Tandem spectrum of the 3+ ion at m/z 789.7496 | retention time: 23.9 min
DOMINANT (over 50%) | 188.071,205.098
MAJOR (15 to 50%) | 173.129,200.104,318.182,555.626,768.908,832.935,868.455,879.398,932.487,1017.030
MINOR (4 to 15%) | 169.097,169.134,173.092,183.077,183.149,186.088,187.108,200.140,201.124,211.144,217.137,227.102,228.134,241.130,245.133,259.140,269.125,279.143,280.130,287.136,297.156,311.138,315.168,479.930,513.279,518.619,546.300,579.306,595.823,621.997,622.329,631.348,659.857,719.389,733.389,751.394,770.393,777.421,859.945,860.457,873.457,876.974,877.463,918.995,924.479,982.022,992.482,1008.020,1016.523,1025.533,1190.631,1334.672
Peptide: GGATPNKRLASHAGFAQAQVSLW 99%
Calculated mass: 2366.2244 Da
Mass error: +1.1 ppm
Share of listed intensity explained: 57%
Bonds covered: 13 of 22
Measured neutral mass: 2366.227 Da
Residues the ladder does not order: G1-A3, P5-H12
Identified fragments:
205.098	y1 +W
318.182	y2 +L
186.088	b3 +GGA
287.136	b4 +T
1190.631	b12
595.823	b12++
631.348	b13++ +A
659.857	b14++ +G
733.389	b15++ +F
768.908	b16++ +A
832.935	b17++ +Q
868.455	b18++ +A
932.487	b19++ +Q
982.022	b20++ +V
1025.533	b21++ +S
269.125	b4-H2O
859.945	b18-NH3++
1016.523	b21-H2O++
1017.030	b21-NH3++
259.140	a4
169.097	internal VS-H2O
173.092	internal AT
173.129	internal SL-CO
187.108	internal VS
200.104	internal AQ
200.140	internal QV-CO
201.124	internal SL
228.134	internal QV
297.156	internal QVS-H2O
315.168	internal QVS

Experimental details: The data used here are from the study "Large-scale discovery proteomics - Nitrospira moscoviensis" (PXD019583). Sample: Nitrospira moscoviensis. Experimental condition: strain: M-1; genome: NZ_CP011801.1; material: cells; medium: NOB mineral salts medium with nitrite; setting: membrane bioreactor, steady state; extract: membrane protein fraction (DDM solubilised). The digesting enzyme was chymotrypsin. MS/MS acquired on Q Exactive.